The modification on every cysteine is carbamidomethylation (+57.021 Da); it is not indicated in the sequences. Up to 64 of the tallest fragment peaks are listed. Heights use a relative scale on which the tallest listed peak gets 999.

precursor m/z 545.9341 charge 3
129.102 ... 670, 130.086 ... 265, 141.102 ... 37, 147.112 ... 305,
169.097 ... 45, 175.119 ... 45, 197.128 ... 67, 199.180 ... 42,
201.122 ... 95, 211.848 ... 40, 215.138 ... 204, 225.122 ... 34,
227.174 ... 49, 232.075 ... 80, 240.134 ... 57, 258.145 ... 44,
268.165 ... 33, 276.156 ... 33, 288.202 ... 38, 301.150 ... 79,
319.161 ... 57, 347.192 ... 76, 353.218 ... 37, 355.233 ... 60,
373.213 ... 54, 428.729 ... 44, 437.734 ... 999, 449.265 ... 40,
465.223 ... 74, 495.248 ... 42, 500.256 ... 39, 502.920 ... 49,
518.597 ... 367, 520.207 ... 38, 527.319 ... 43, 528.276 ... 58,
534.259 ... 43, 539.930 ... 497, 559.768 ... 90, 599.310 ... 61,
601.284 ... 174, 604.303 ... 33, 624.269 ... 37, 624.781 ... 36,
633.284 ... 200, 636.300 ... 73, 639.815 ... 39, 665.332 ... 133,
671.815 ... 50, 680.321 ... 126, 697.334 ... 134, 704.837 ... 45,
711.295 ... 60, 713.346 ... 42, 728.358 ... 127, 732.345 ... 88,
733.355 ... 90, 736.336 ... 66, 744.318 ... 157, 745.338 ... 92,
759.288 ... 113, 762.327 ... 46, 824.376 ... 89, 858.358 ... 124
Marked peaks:
* 147.112 = y1
* 276.156 = y2
* 347.192 = y3
* 373.213 = y6²⁺
* 437.734 = y7²⁺
* 495.248 = y8²⁺
* 559.768 = y9²⁺
* 633.284 = y10²⁺
* 697.334 = y11²⁺
* 465.223 = y11³⁺
* 502.920 = y12³⁺
* 762.327 = b6
* 745.338 = b12²⁺
* 129.102 = y1-H2O
* 130.086 = y1-NH3
* 258.145 = y2-H2O
* 428.729 = y7-H2O²⁺
* 601.284 = y10-CH4SO²⁺
* 665.332 = y11-CH4SO²⁺
* 225.122 = b2-H2O
* 353.218 = b3-H2O
* 500.256 = b4-H2O
* 744.318 = b6-H2O
* 636.300 = b10-H2O²⁺
* 671.815 = b11-H2O²⁺
* 736.336 = b12-H2O²⁺
* 215.138 = a2
* 539.930 = precursor-H2O³⁺
* 520.207 = int KM[Oxidation]ED
* 528.276 = int ERIE
Top candidate: ELKM[Oxidation]EDERIEAEK
Confidence: high, 99%
PTMs: oxidation on M4; Formula: C67H114N18O27S; Cleavages seen: 10 of 12; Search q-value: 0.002; Precursor neutral mass: 1634.780 Da

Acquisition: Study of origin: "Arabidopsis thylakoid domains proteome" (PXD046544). The material is from Arabidopsis thaliana. The sample: strain: Col-0; genotype: wild type; material: thylakoid stroma lamellae fraction. Enzymatic digestion was performed using trypsin. Spectra were acquired by HCD fragmentation; the instrument was Q Exactive.